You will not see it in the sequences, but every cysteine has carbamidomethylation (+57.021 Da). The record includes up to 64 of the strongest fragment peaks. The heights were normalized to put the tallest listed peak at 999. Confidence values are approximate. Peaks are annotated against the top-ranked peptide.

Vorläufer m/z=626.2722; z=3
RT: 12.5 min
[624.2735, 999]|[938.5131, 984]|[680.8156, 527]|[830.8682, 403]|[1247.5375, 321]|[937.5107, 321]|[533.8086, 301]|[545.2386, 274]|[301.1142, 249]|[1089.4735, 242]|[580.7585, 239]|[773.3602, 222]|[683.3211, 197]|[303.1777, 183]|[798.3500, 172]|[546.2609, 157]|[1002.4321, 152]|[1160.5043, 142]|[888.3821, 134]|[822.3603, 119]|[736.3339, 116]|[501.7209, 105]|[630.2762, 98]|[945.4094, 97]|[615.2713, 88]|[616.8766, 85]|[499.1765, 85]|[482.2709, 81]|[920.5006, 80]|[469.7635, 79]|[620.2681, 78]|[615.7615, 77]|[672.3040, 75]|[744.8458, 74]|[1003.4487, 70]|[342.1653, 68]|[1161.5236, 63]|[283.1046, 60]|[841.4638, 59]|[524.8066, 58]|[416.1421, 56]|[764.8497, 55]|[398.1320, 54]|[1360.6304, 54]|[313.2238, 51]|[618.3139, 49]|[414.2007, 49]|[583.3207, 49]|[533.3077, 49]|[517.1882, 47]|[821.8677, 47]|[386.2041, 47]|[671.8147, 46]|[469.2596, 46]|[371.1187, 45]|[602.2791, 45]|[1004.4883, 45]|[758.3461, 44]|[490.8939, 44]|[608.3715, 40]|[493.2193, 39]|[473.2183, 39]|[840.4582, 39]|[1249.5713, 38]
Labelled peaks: 303.1777 y2, 546.2609 y4, 683.3211 y5, 342.1653 y5²⁺, 798.3500 y6, 945.4094 y7, 473.2183 y7²⁺, 1002.4321 y8, 501.7209 y8²⁺, 1089.4735 y9, 545.2386 y9²⁺, 1160.5043 y10, 580.7585 y10²⁺, 1247.5375 y11, 624.2735 y11²⁺, 1360.6304 y12, 680.8156 y12²⁺, 744.8458 y13²⁺, 773.3602 y14²⁺, 830.8682 y15²⁺, 888.3821 y16²⁺, 517.1882 b5, 630.2762 b6, 615.2713 y11-H2O²⁺, 615.7615 y11-NH3²⁺, 671.8147 y12-H2O²⁺, 672.3040 y12-NH3²⁺, 736.3339 y13-NH3²⁺, 764.8497 y14-NH3²⁺, 821.8677 y15-H2O²⁺, 822.3603 y15-NH3²⁺, 371.1187 b4-H2O, 499.1765 b5-H2O, 602.2791 a6, 620.2681 p-H2O³⁺, 301.1142 internal N[Deamidated]GQ, 386.2041 internal GQIS, 414.2007 internal N[Deamidated]GQI, 416.1421 internal DN[Deamidated]GQ
Match: TDN[Deamidated]GQISASGFDHNEQR
Est. probability: 99%
Mods: deamidation on N3 | Chemical formula: C75H113N25O32 | Bond coverage: 14 of 16 | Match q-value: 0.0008 | Neutral mass: 1875.795 Da | Residues the ladder does not order: N14-E15, Q16-R17

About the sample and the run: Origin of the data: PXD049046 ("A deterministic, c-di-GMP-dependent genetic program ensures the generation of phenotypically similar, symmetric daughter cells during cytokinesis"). Taxon: Myxococcus xanthus. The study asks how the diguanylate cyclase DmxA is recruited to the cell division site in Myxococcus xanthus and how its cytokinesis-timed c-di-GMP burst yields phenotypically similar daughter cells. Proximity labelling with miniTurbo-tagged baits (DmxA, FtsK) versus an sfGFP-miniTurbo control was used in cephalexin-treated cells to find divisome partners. Sample conditions: material: cells; treatment: biotin 100 µM and cephalexin 35 µg/ml; time: 4 h; medium: 1% CTT liquid medium; extract: streptavidin enrichment of biotinylated proteins, on-bead tryptic digest. Digest: trypsin. The instrument in this experiment was Orbitrap Exploris 480; ions were fragmented by HCD.